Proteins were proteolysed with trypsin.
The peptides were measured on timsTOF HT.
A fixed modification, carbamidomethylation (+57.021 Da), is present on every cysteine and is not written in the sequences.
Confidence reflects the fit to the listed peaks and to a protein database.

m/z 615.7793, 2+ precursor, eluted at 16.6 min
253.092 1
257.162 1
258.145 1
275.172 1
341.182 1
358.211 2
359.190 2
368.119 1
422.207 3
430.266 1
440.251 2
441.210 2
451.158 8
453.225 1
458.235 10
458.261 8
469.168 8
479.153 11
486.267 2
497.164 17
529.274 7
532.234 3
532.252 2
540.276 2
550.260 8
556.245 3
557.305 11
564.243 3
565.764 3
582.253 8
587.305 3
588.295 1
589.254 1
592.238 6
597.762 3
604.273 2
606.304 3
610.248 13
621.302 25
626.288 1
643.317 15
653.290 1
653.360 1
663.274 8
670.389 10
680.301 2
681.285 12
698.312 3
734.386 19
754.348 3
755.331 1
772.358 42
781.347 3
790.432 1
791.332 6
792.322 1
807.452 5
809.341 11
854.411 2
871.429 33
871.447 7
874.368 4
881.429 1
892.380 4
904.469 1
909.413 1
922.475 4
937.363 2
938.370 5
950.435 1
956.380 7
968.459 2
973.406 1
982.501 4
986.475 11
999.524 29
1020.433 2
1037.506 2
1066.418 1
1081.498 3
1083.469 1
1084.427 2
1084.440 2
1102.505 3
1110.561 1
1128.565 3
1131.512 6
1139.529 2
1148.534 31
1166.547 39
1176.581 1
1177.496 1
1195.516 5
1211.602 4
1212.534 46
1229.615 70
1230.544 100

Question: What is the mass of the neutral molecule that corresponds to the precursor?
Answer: 1229.544 Da, the result of (m/z minus 1.00728) times 2.

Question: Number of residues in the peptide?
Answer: It has 10 residues.

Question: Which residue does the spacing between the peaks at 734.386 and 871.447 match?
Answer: That is a gap of 137.061, so it matches histidine (H) (residue mass 137.059).

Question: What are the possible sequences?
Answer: EDDHLAQM[Oxidation]QK
Estimated confidence: 0.99
Competing matches: none found

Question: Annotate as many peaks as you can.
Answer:
275.172 → y2+
422.207 → y3+
621.302 → y5+
734.386 → y6+
871.447 → y7+
986.475 → y8+
497.164 → b4+
610.248 → b5+
681.285 → b6+
809.341 → b7+
956.380 → b8+
1084.440 → b9+
257.162 → y2-H2O+
258.145 → y2-NH3+
358.211 → y3-CH4SO+
486.267 → y4-CH4SO+
532.252 → y4-H2O+
557.305 → y5-CH4SO+
604.273 → y5-NH3+
670.389 → y6-CH4SO+
807.452 → y7-CH4SO+
922.475 → y8-CH4SO+
968.459 → y8-H2O+
1037.506 → y9-CH4SO+
479.153 → b4-H2O+
592.238 → b5-H2O+
663.274 → b6-H2O+
791.332 → b7-H2O+
792.322 → b7-NH3+
892.380 → b8-CH4SO+
938.370 → b8-H2O+
1020.433 → b9-CH4SO+
1066.418 → b9-H2O+
469.168 → a4+
582.253 → a5+
653.290 → a6+
781.347 → a7+
1230.544 → p+
368.119 → int(DDH)

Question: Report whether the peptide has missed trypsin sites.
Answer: It has none.

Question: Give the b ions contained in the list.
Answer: b4, b5, b6, b7, b8 and b9.